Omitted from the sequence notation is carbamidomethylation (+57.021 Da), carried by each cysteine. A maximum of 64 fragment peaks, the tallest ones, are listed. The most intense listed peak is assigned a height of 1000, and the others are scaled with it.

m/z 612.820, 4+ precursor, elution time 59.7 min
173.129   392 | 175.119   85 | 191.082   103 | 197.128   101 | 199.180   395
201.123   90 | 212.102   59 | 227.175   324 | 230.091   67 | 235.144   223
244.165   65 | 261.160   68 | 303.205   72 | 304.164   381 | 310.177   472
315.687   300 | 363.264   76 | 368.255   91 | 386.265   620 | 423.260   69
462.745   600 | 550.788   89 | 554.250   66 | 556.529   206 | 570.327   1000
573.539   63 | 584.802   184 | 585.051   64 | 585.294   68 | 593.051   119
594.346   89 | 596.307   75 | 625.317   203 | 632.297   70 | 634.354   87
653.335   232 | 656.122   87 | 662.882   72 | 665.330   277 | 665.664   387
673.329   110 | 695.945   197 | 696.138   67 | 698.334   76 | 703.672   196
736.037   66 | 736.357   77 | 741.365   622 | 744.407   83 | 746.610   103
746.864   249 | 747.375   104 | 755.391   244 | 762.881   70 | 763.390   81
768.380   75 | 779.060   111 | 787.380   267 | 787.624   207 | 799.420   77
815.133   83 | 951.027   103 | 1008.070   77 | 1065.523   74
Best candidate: ILLDHFANRDITDHMDRLPR - fairly confident
Modifications: none | Bonds covered: 6 of 19 | Species: Homo sapiens
Ions assigned: 175.119 (y1); 665.330 (y16 3+); 703.672 (y17 3+); 741.365 (y18 3+); 779.060 (y19 3+); 227.175 (b2); 462.745 (b8 2+); 199.180 (a2); 665.664 (y16 3+ isotope)

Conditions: Organism(s): Homo sapiens. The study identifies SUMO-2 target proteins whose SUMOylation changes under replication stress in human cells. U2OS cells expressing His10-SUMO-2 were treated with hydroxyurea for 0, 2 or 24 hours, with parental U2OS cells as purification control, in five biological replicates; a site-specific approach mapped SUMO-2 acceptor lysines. Conditions of this sample: strain: U2OS; treatment: hydroxyurea; time: 2 h; extract: His10-SUMO-2 conjugate purification (denaturing). Peptides were generated by digestion with trypsin. Precursor fragmentation: HCD.